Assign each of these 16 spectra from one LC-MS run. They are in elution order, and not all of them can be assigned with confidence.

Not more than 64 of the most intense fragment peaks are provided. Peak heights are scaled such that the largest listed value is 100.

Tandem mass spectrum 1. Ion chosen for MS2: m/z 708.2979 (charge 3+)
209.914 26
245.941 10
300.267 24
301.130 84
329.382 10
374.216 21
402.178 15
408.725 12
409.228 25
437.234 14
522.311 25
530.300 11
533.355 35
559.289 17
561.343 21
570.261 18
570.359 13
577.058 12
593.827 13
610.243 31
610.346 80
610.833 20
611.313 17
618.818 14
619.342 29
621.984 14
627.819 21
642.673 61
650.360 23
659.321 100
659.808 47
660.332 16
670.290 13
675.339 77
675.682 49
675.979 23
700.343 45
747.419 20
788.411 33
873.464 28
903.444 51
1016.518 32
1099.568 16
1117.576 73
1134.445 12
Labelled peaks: y3 +NNR(+6.02) at 409.228, y4 +L at 522.311, y5 +Q at 650.360, y6 +P at 747.419, y6++ at 374.216, y7-H3PO4++ at 408.725, y8-H3PO4 at 873.464, y8-H3PO4++ at 437.234, b10-H2O at 1134.445
Match: DDK(+4.03)EEEEDGTGS(+79.97)PQLNNR(+6.02)
Match probability: 0.85
Mods: a SILAC label on K3, phosphorylation on S12 and a heavy SILAC label on R18
Chemical formula: C73[13C]6H122[2H]4N25O41P
Monoisotopic mass: 2121.8733 Da
Matched intensity: 13%
Bond coverage: 4 of 17
Neutral mass: 2121.872 Da

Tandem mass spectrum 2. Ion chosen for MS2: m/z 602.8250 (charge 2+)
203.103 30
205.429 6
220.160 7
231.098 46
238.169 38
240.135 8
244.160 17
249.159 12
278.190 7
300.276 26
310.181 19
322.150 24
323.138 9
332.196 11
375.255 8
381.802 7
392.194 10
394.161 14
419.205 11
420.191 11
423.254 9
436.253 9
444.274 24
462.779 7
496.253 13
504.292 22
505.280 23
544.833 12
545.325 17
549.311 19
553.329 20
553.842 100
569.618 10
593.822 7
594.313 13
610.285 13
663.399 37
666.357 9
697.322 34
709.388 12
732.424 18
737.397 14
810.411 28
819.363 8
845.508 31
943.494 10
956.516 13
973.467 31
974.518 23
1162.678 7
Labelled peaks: y2 +SK(+4.03) at 238.169, y7 at 663.399, y7++ at 332.196, y9 +LS(+79.97) at 943.494, b3 +K(+4.03)EL at 375.255, y2-H2O at 220.160, y6-NH3 at 549.311, y8-H3PO4 at 732.424, y9-H3PO4 at 845.508, y9-H3PO4++ at 423.254, b2-H2O at 244.160, b4-H3PO4 at 444.274, b10-H3PO4 at 956.516, p-H3PO4++ at 553.842, p-H2O++ at 593.822, p-NH3++ at 594.313
Match: K(+4.03)ELS(+79.97)PAGSISK(+4.03)
Match probability: 0.99
Mods: a SILAC label on K1, phosphorylation on S4 and a SILAC label on K11
Chemical formula: C48H78[2H]8N13O20P
Monoisotopic mass: 1203.6352 Da
Matched intensity: 39%
Bond coverage: 4 of 10
Neutral mass: 1203.635 Da

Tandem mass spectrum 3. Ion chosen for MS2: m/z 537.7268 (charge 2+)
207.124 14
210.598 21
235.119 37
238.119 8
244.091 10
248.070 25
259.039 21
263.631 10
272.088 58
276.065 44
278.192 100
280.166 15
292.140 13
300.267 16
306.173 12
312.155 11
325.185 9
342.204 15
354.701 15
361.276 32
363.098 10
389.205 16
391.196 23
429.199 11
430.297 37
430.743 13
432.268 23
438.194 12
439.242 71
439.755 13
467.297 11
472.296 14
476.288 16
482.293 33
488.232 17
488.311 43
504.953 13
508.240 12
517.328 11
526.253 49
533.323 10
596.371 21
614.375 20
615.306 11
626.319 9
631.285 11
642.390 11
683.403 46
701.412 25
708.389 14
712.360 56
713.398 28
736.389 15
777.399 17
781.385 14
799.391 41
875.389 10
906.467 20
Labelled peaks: y3 +PLK(+4.03) at 361.276, y5 +SS(+79.97) at 615.306, y6 +P at 712.360, y7 +S at 799.391, b2 +DC(+57.02) at 276.065, b3 +S at 363.098, y4-H3PO4 at 430.297, y5-H3PO4 at 517.328, y7-H3PO4 at 701.412, y7-H2O at 781.385, y7-H2O++ at 391.196, a2 at 248.070
Match: DC(+57.02)SPSS(+79.97)PLK(+4.03)
Match probability: 0.90
Runners-up: DC(+57.02)SPS(+79.97)SPLK(+4.03) (0.10)
These differ only in where the modification sits.
Mods: carbamidomethylation on C2, phosphorylation on S6 and a SILAC label on K9
Chemical formula: C40H64[2H]4N11O19PS
Monoisotopic mass: 1073.4402 Da
Matched intensity: 25%
Bond coverage: 4 of 8
Neutral mass: 1073.439 Da

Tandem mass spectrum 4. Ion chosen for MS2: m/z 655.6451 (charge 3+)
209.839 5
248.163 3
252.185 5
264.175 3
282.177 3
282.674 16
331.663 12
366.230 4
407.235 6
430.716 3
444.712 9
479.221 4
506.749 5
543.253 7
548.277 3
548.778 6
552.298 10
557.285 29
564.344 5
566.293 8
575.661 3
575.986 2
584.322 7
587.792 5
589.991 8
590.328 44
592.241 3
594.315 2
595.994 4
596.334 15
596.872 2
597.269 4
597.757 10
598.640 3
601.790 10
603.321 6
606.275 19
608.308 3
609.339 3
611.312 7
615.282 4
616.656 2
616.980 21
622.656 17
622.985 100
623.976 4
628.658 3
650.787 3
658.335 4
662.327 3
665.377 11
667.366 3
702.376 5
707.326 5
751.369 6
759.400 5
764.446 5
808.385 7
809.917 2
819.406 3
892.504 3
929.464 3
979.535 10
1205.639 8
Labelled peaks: y2 +TK(+4.03) at 252.185, y3 +N at 366.230, y5 +GE at 552.298, y6 +I at 665.377, y7 +V at 764.446, y8 +Q at 892.504, y9 +S at 979.535, y11 +PE at 1205.639, y11++ at 603.321, b2 +TR(+6.02) at 264.175, b10++ at 650.787, b11++ +I at 707.326, y11-H2O++ at 594.315, b4-H3PO4++ at 248.163, b5-H3PO4 at 662.327, b5-H3PO4++ at 331.663, b7-H3PO4++ at 444.712, b9-H2O++ at 592.241, b10-H3PO4++ at 601.790, b11-H3PO4++ at 658.335, b13-H3PO4++ at 751.369, b14-H3PO4++ at 808.385, p-H3PO4+++ at 622.985
Match: TR(+6.02)S(+79.97)R(+6.02)S(+79.97)PESQVIGENTK(+4.03)
Match probability: 0.85
Runners-up: T(+79.97)R(+6.02)SR(+6.02)S(+79.97)PESQVIGENTK(+4.03) (0.10)
These differ only in where the modification sits.
Mods: a heavy SILAC label on R2, phosphorylation on S3, a heavy SILAC label on R4, phosphorylation on S5 and a SILAC label on K16
Chemical formula: C60[13C]12H123[2H]4N25O34P2
Monoisotopic mass: 1963.9106 Da
Matched intensity: 43%
Bond coverage: 9 of 15
Neutral mass: 1963.913 Da

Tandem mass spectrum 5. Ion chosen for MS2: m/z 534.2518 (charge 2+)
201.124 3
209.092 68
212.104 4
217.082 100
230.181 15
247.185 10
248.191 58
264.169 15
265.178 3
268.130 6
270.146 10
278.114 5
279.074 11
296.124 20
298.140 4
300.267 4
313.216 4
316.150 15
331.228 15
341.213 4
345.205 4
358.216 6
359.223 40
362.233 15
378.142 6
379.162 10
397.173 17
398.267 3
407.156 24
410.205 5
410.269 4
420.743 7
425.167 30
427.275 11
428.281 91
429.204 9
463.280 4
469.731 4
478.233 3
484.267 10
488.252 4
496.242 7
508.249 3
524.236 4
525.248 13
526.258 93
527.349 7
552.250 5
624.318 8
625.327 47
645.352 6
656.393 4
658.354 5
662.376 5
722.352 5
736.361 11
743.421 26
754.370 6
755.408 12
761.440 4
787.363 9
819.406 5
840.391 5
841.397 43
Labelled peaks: y2 +PK(+4.03) at 248.191, y3 +T(+79.97) at 429.204, y4 +P at 526.258, y5 +V at 625.327, y6 +E at 754.370, y7 +S at 841.397, y8++ +P at 469.731, y2-H2O at 230.181, y3-H3PO4 at 331.228, y4-H3PO4 at 428.281, y4-H2O at 508.249, y5-H3PO4 at 527.349, y6-H3PO4 at 656.393, y6-H2O at 736.361, y7-H3PO4 at 743.421, y8-H3PO4++ at 420.743, b2-H2O at 209.092, b3-H2O at 296.124, b4-H2O at 425.167, b5-H2O at 524.236, p-H2O++ at 525.248, int SE at 217.082, int PT(+79.97) at 279.074, int SEV-H2O at 298.140, int SEV at 316.150, int VPT(+79.97) at 378.142
Match: EPSEVPT(+79.97)PK(+4.03)
Match probability: 0.99
Mods: phosphorylation on T7 and a SILAC label on K9
Chemical formula: C43H67[2H]4N10O19P
Monoisotopic mass: 1066.4886 Da
Matched intensity: 70%
Bond coverage: 7 of 8
Neutral mass: 1066.489 Da

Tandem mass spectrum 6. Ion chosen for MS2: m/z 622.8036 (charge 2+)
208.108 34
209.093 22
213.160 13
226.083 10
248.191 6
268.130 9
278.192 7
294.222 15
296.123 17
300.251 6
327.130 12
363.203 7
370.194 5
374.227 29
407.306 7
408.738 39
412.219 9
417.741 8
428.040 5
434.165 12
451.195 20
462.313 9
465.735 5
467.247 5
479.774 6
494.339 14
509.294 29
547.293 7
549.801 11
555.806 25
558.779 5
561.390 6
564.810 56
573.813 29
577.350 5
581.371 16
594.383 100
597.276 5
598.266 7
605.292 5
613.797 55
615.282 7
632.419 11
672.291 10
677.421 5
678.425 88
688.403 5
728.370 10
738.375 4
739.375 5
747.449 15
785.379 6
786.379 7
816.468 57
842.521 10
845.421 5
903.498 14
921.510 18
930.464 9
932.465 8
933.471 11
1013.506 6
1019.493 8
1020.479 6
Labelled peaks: y2 +IR(+6.02) at 294.222, y3 +I at 407.306, y4 +S at 494.339, y5 +S at 581.371, y6 +P at 678.425, y7 +S(+79.97) at 845.421, y8 +S at 932.465, y9 +S at 1019.493, y10++ +P at 558.779, y7-H3PO4 at 747.449, y7-H3PO4++ at 374.227, y8-H3PO4++ at 417.741, y9-H3PO4 at 921.510, b2-H2O at 208.108, b2-NH3 at 209.093, b3-NH3 at 296.123, p-H3PO4++ at 573.813, p-H2O++ at 613.797
Match: QPSSS(+79.97)PSSIIR(+6.02)
Match probability: 0.99
Mods: phosphorylation on S5 and a heavy SILAC label on R11
Chemical formula: C42[13C]6H84N15O21P
Monoisotopic mass: 1243.5905 Da
Matched intensity: 39%
Bond coverage: 9 of 10
Neutral mass: 1243.593 Da

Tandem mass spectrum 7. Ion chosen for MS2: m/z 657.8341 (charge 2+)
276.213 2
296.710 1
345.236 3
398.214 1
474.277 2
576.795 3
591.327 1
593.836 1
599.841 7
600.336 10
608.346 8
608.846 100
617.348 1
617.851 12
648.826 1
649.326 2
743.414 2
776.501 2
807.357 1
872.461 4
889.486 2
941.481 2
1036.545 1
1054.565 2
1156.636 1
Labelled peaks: y6 at 743.414, y7 +E at 872.461, b2 +R(+6.02)L at 276.213, y3-NH3 at 398.214, y8-H3PO4 at 941.481, y9-H3PO4 at 1054.565, b3-H3PO4 at 345.236, b4-H3PO4 at 474.277, b8-H3PO4 at 889.486, b9-H3PO4 at 1036.545, p-H3PO4++ at 608.846, p-H2O++ at 648.826, p-NH3++ at 649.326
Match: R(+6.02)LS(+79.97)ESQLSFR(+6.02)
Match probability: 0.99
Mods: a heavy SILAC label on R1, phosphorylation on S3 and a heavy SILAC label on R10
Chemical formula: C40[13C]12H88N17O20P
Monoisotopic mass: 1313.6532 Da
Matched intensity: 72%
Bond coverage: 3 of 9
Neutral mass: 1313.654 Da

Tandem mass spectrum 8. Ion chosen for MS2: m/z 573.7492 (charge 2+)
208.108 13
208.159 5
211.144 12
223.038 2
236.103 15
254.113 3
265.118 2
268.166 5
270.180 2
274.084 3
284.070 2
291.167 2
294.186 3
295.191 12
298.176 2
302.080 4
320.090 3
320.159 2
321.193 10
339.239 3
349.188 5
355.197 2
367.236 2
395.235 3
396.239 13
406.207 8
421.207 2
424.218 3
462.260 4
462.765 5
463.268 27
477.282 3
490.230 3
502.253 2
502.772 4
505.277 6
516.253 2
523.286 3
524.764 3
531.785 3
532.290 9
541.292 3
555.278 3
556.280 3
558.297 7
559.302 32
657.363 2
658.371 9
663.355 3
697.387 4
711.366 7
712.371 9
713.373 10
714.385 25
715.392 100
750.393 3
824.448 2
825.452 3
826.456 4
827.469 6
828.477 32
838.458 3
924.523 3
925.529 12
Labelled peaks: nothing assigned
Match: no reliable match
Neutral mass: 1145.484 Da

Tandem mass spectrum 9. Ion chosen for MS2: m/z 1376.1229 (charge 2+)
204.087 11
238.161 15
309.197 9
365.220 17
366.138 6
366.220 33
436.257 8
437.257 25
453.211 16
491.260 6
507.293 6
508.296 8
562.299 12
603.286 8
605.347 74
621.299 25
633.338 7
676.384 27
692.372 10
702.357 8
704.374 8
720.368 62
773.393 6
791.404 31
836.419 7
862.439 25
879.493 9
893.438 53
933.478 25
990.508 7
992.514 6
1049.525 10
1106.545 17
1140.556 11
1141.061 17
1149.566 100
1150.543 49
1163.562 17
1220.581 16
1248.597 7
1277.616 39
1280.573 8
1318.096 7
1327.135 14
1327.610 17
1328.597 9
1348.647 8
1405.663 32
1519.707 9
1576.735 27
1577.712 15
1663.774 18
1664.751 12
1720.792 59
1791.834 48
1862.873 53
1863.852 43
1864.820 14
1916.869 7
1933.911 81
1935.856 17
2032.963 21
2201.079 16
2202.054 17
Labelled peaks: y2 +GR(+6.02) at 238.161, y3 +A at 309.197, y4 +G at 366.220, y5 +A at 437.257, y6 +A at 508.296, y7 +P at 605.347, y8 +A at 676.384, y9 +C(+57.02) at 836.419, y10 +G at 893.438, y11 +V at 992.514, y12 +G at 1049.525, y13 +G at 1106.545, y14 +G at 1163.562, y15 +G at 1220.581, y16 +G at 1277.616, y17 +A at 1348.647, y18 +G at 1405.663, y19 +N at 1519.707, y20 +G at 1576.735, y21 +S at 1663.774, y22 +G at 1720.792, y23 +A at 1791.834, y24 +A at 1862.873, y25 +A at 1933.911, y26 +V at 2032.963, y28 +PA at 2201.079, y29++ +P at 1149.566, y6-NH3 at 491.260, y25-NH3 at 1916.869, y29-H2O++ at 1140.556, y29-NH3++ at 1141.061, b6-H3PO4 at 453.211, b8-H3PO4 at 621.299, b9-H3PO4 at 720.368, b10-H3PO4 at 791.404, b11-H3PO4 at 862.439, b12-H3PO4 at 933.478, b13-H3PO4 at 990.508, b16-H3PO4 at 1248.597, p-H3PO4++ at 1327.135, int PPAV at 365.220, int PPAVA at 436.257, int PPAVAA at 507.293
Match: SAAGS(+79.97)PPAVAAAGSGNGAGGGGGVGC(+57.02)APAAGAGR(+6.02)
Match probability: 0.60
Runners-up: S(+79.97)AAGSPPAVAAAGSGNGAGGGGGVGC(+57.02)APAAGAGR(+6.02) (0.40)
These differ only in where the modification sits.
Neutral mass: 2750.231 Da

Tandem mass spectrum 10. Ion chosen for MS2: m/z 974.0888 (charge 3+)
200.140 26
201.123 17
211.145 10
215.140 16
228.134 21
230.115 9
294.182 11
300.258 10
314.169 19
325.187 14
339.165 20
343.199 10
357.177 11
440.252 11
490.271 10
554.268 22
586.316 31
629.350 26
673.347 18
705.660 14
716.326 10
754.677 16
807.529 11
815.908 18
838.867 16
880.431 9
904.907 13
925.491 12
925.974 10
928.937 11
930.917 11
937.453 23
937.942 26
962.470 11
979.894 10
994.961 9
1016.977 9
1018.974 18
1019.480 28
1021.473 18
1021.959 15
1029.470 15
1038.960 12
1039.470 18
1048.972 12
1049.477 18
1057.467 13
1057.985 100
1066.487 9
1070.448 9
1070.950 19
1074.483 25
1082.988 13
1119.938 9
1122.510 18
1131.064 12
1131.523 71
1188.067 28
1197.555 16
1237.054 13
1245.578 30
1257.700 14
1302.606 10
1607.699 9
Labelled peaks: y5 at 586.316, y6 +S at 673.347, y16 at 1607.699, y19++ +PSS(+79.97) at 979.894, b2 +LT at 215.140, b3 +Q at 343.199, b8 at 962.470, y17-H3PO4++ at 838.867, b3-H2O at 325.187
Match: LTQINFNMPSS(+79.97)PDSSSDSSTASPGNHR(+6.02)
Match probability: 0.80
Neutral mass: 2919.245 Da

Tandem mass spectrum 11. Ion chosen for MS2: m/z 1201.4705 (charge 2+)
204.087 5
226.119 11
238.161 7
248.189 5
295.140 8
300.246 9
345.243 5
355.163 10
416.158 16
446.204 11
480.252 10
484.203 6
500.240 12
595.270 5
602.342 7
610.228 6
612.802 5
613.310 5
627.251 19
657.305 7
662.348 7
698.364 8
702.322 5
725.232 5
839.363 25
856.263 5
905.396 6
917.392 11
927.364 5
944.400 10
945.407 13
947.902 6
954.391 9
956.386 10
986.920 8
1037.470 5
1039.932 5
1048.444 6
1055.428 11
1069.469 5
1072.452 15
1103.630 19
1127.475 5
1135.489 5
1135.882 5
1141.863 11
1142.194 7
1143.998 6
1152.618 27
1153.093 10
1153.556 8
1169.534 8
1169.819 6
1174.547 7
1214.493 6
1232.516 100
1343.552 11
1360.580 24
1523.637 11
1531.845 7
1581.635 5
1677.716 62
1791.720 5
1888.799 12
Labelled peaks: y2 +GR(+6.02) at 238.161, y4 +MM at 500.240, y8 at 917.392, y9 +M at 1048.444, y11 +PS at 1232.516, y12 +Q at 1360.580, y13 +Y at 1523.637, y15 +PG at 1677.716, y15++ at 839.363, y17 +PN at 1888.799, b6 at 725.232, y11-H2O at 1214.493, y12-NH3 at 1343.552, b4-H3PO4 at 416.158, b6-H3PO4 at 627.251, b9-H3PO4 at 944.400, b10-H3PO4 at 1072.452, int QP at 226.119, int PGYQ at 446.204
Match: NSMT(+79.97)PNPGYQPSMNTSDMMGR(+6.02)
Match probability: 0.70
Runners-up: NS(+79.97)MTPNPGYQPSMNTSDMMGR(+6.02) (0.30)
These differ only in where the modification sits.
Neutral mass: 2400.926 Da

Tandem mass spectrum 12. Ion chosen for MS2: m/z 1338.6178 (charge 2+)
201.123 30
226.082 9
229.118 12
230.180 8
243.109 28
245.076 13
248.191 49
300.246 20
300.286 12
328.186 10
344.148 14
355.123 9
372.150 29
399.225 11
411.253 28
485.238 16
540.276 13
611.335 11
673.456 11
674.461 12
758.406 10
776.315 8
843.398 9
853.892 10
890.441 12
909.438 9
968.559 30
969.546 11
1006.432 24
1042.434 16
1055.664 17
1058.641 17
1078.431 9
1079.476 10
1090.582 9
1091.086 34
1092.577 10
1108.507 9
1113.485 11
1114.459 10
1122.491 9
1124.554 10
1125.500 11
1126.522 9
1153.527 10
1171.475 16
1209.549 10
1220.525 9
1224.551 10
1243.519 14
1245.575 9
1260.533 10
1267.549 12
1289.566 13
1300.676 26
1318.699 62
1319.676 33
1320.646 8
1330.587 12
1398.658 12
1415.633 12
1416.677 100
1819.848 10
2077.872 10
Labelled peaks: y3 +PYK(+4.03) at 411.253, y5 +AE at 611.335, y6 +F at 758.406, y12 at 1416.677, b2 +NQ at 243.109, b3 +E at 372.150, b4 +I at 485.238, b9 at 1042.434, b10 +A at 1113.485, b11 +F at 1260.533, y12-H3PO4 at 1318.699, y12-H2O at 1398.658, b2-NH3 at 226.082, b3-NH3 at 355.123, b11-NH3 at 1243.519
Match: NQEIQQGEDAFPPSS(+79.97)PLFAEPYK(+4.03)
Match probability: 0.60
Runners-up: NQEIQQGEDAFPPS(+79.97)SPLFAEPYK(+4.03) (0.20); NQEIQQGEDAFPPS(+79.97)SPLFAEYPK(+4.03) (0.10)
Neutral mass: 2675.221 Da

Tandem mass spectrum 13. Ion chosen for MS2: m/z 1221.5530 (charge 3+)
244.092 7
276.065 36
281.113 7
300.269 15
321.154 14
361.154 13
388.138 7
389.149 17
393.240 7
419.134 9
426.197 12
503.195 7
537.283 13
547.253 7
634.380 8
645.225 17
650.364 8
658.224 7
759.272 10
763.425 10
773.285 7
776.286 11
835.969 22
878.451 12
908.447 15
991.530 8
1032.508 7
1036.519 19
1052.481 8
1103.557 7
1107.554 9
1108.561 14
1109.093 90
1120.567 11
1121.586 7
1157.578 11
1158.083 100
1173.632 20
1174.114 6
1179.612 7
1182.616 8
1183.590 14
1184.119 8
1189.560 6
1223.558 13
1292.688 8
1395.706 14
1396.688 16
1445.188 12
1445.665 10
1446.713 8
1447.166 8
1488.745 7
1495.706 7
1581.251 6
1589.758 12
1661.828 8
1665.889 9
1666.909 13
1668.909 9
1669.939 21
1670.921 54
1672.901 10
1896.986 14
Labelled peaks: y3 +NQK(+4.03) at 393.240, y5 +LQ at 634.380, y6 +E at 763.425, y7 +D at 878.451, y8 +I at 991.530, y9 +E at 1120.567, b2 +C(+57.02)D at 276.065, b3 +I at 389.149, b4 +N at 503.195, b7 +GDT at 776.286, y9-NH3 at 1103.557, y13-H3PO4 at 1488.745, y22-H3PO4++ at 1182.616, a3 at 361.154
Match: C(+57.02)DINGDTPNVDPLTHAALGDAS(+79.97)EVEIDELQNQK(+4.03)
Match probability: 0.85
Mods: carbamidomethylation on C1, phosphorylation on S22 and a SILAC label on K33
Chemical formula: C148H233[2H]4N42O62PS
Monoisotopic mass: 3661.6393 Da
Matched intensity: 18%
Bond coverage: 10 of 32
Neutral mass: 3661.637 Da

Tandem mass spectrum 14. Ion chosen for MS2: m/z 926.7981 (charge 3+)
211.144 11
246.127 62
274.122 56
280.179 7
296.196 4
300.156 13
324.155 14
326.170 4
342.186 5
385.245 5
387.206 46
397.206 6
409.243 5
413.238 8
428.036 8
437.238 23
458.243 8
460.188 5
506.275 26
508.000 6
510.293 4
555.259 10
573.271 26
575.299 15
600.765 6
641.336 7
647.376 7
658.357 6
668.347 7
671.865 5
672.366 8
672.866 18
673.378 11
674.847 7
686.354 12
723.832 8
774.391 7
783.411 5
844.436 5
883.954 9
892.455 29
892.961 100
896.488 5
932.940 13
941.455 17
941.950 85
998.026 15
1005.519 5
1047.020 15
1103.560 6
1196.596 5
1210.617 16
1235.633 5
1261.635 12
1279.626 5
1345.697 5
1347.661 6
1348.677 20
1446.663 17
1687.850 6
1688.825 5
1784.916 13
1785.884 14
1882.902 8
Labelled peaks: y2 +EK(+4.03) at 280.179, y4 +PE at 506.275, y8 at 1005.519, y13 at 1446.663, y13++ at 723.832, y17 at 1882.902, y17++ at 941.950, y19++ +PL at 1047.020, y20++ +L at 1103.560, y22++ +AD at 1196.596, b2 +C(+57.02)L at 274.122, b3 +L at 387.206, b4 +A at 458.243, b5 +D at 573.271, b6 +L at 686.354, b7 +P at 783.411, b8 +L at 896.488, y5-H3PO4 at 575.299, y13-H3PO4 at 1348.677, y13-H3PO4++ at 674.847, y16-H3PO4 at 1687.850, y16-H3PO4++ at 844.436, y17-H3PO4 at 1784.916, y17-H3PO4++ at 892.961, y17-H2O++ at 932.940, y19-H3PO4++ at 998.026, b5-H2O at 555.259, b6-H2O at 668.347, a2 at 246.127, a6 at 658.357, int LP at 211.144, int LAD at 300.156, int PPE at 324.155, int DLP at 326.170, int ADLP at 397.206, int LLAD at 413.238, int LPPE at 437.238, int PLPPEL at 647.376
Match: C(+57.02)LLADLPLPPELPGGDDLSK(+4.03)S(+79.97)PEEK(+4.03)
Match probability: 0.95
Mods: carbamidomethylation on C1, a SILAC label on K20, phosphorylation on S21 and a SILAC label on K25
Chemical formula: C118H185[2H]8N28O44PS
Monoisotopic mass: 2777.3686 Da
Matched intensity: 76%
Bond coverage: 11 of 24
Neutral mass: 2777.372 Da

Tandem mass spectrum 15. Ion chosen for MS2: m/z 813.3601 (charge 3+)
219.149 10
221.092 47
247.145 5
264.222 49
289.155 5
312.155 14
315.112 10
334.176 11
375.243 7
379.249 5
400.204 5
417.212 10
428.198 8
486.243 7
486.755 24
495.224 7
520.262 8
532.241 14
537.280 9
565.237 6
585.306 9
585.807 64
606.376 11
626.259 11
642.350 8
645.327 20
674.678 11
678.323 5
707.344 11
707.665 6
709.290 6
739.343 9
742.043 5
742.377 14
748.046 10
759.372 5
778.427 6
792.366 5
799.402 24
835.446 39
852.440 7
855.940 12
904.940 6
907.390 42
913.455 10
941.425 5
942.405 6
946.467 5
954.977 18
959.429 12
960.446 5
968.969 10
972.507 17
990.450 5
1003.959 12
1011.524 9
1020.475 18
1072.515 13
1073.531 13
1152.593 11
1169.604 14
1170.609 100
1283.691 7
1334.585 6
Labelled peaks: y2 +IK(+4.03) at 264.222, y3 +D at 379.249, y5 +IN at 606.376, y7 +GD at 778.427, y8 +G at 835.446, y9 +H at 972.507, y9++ at 486.755, y10++ +T at 537.280, y11 +P at 1170.609, y11++ at 585.807, y12 +I at 1283.691, y12++ at 642.350, y16++ at 904.940, b2 +GY at 221.092, b3 +L at 334.176, y11-H2O at 1152.593, y14-H3PO4++ at 742.377, y15-H3PO4++ at 799.402, y16-H3PO4++ at 855.940, y17-H3PO4++ at 913.455, y18-H3PO4++ at 1003.959, b4-H3PO4 at 417.212, b5-H3PO4 at 532.241, b6-H3PO4 at 645.327, b7-H3PO4 at 759.372, int PTHGGD at 565.237
Match: GYLT(+79.97)DLNS(+79.97)MIPTHGGDINDIK(+4.03)
Match probability: 0.99
Mods: phosphorylation on T4, phosphorylation on S8 and a SILAC label on K21
Chemical formula: C98H154[2H]4N26O40P2S
Monoisotopic mass: 2437.0576 Da
Matched intensity: 60%
Bond coverage: 12 of 20
Neutral mass: 2437.058 Da

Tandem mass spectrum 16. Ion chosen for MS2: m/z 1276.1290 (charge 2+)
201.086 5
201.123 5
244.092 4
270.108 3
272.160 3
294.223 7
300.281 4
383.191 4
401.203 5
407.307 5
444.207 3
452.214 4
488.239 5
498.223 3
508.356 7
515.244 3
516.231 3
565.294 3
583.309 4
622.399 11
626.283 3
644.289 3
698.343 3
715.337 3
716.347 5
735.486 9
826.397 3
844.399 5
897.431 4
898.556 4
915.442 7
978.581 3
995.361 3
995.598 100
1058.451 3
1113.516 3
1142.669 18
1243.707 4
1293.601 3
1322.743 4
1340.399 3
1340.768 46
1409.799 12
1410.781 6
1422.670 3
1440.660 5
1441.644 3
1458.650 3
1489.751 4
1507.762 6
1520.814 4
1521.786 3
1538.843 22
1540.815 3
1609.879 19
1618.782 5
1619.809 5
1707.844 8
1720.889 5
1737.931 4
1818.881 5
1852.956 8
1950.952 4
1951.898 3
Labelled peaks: y2 +LR(+6.02) at 294.223, y3 +L at 407.307, y4 +T at 508.356, y5 +N at 622.399, y6 +L at 735.486, y8 +PY at 995.598, y9 +F at 1142.669, y10 +T at 1243.707, y11 +P at 1340.768, y12 +S(+79.97) at 1507.762, y14 +AE at 1707.844, b2 +SL at 201.123, b3 +A at 272.160, b4 +E at 401.203, b5 +S at 488.239, b7 +LD at 716.347, b8 +Q at 844.399, b9 +A at 915.442, y12-H3PO4 at 1409.799, y12-H2O at 1489.751, y13-H3PO4 at 1538.843, y14-H3PO4 at 1609.879, y15-H3PO4 at 1737.931, y15-NH3 at 1818.881, y16-H3PO4 at 1852.956, b4-H2O at 383.191, b6-H2O at 583.309, b7-H2O at 698.343, b8-H2O at 826.397, b9-H2O at 897.431, b11-H3PO4 at 1113.516, int AE at 201.086, int DQ at 244.092, int SLDQ at 444.207
Match: SLAESLDQAES(+79.97)PTFPYLNTLLR(+6.02)
Match probability: 0.99
Mods: phosphorylation on S11 and a heavy SILAC label on R22
Chemical formula: C104[13C]6H174N27O40P
Monoisotopic mass: 2550.2350 Da
Matched intensity: 77%
Bond coverage: 17 of 21
Neutral mass: 2550.243 Da

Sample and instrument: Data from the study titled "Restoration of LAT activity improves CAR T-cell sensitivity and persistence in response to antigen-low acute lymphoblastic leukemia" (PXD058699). Origin (species): Homo sapiens. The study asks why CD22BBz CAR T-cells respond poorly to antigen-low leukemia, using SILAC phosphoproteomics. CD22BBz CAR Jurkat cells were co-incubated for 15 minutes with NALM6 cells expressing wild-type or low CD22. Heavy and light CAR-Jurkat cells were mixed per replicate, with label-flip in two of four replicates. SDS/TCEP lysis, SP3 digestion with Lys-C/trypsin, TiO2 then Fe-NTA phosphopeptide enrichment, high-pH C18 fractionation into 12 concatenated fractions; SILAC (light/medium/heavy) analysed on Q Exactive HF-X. The proteins were cleaved with trypsin. The instrument was Q Exactive HF-X, and the fragmentation method was HCD.